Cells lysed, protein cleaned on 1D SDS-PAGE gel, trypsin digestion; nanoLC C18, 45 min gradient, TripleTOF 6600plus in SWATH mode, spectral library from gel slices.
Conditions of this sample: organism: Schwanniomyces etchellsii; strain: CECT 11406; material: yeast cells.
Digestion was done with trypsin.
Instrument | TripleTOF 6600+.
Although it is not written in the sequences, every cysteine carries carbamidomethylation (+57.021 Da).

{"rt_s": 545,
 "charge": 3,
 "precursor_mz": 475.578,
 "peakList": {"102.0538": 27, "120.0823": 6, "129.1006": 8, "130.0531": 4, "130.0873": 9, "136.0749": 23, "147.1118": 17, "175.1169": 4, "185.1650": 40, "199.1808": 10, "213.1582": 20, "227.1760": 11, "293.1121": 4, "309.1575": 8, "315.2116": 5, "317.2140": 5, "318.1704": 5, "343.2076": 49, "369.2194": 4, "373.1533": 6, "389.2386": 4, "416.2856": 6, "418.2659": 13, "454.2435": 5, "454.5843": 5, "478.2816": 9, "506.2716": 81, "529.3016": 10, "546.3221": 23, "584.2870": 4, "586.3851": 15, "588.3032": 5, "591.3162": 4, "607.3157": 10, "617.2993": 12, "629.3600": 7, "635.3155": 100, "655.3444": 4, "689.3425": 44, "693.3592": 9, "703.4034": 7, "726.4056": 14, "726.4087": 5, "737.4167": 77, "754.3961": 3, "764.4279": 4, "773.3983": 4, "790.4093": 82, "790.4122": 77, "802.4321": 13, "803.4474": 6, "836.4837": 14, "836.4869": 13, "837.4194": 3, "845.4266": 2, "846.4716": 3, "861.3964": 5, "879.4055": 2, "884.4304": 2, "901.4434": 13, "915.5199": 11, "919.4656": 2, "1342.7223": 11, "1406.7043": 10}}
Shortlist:
* RSVYEPM[Oxidation]QTGLK, probability 99%
Chemical formula: C61H101N17O20S; Theoretical neutral mass: 1423.7130 Da; Neutral mass: 1423.712 Da
Matched peaks:
147.11: y1
317.21: y3
418.27: y4
546.32: y5
693.36: y6
790.41: y7
919.47: y8
343.21: b3
506.27: b4
635.32: b5
879.41: b7
129.10: y1-H2O
130.09: y1-NH3
529.30: y5-NH3
629.36: y6-CH4SO
726.41: y7-CH4SO
901.44: y8-H2O
617.30: b5-H2O
309.16: b5-H2O++
861.40: b7-H2O
315.21: a3
607.32: a5
454.24: precursor-CH4SO+++
293.11: int YE
373.15: int PM[Oxidation]Q
102.05: immonium E
136.07: immonium Y